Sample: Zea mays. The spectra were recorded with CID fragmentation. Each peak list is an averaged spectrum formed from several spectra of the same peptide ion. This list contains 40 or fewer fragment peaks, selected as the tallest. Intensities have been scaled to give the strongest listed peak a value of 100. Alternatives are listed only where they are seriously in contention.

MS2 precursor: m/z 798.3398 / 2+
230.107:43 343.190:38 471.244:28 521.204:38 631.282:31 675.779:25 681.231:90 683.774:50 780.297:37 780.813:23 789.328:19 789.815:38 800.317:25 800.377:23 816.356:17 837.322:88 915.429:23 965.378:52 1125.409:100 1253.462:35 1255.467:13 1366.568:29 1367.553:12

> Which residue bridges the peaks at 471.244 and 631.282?
The residue mass of cysteine (C) with carbamidomethylation is 160.031, which matches the gap of 160.038.

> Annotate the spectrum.
1125.41  y9
681.23  y5
837.32  y7
965.38  y8
683.77  y11++
230.11  b2
521.20  y4
789.82  p-NH3++
343.19  b3
780.30  y6
1253.46  y10
631.28  b5
1366.57  y11
471.24  b4
915.43  b8
789.33  p-H2O++
816.36  b7
1367.55  y11 isotope

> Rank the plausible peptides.
TQLQC[Carbamidomethyl]QGVC[Carbamidomethyl]GC[Carbamidomethyl]ER, probability 99%

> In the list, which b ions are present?
b2, b3, b4, b5, b7 and b8.

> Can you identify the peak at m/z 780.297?
m/z 780.297 is due to y6, that is, the last 6 residues (VCGCER), charge 1+.